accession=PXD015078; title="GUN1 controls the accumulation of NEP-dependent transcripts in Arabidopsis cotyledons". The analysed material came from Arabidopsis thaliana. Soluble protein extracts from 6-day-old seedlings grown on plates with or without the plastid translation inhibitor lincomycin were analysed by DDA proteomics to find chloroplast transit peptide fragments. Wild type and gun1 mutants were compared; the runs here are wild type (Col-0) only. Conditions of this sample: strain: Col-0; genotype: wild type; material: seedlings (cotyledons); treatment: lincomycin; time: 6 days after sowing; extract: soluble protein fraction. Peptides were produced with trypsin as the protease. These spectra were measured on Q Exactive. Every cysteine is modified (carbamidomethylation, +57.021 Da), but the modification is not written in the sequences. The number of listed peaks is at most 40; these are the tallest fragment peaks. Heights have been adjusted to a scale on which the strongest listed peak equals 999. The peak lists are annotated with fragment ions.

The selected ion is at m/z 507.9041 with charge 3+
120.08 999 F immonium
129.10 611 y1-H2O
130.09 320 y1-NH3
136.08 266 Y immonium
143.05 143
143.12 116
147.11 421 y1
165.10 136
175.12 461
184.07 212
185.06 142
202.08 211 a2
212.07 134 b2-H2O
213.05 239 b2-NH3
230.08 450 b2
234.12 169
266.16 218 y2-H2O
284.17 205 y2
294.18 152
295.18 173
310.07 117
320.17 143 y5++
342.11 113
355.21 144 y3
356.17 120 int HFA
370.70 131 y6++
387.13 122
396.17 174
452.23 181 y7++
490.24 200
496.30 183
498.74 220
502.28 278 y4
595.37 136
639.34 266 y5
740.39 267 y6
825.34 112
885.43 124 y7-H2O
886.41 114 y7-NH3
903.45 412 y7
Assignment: NDNFQYTHFAHK
P(correct): 0.99
Calculated monoisotopic mass: 1520.6797 Da | Precursor mass error: +7.1 ppm | Intensity explained: 67% | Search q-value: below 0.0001 | Measured neutral mass: 1520.690 Da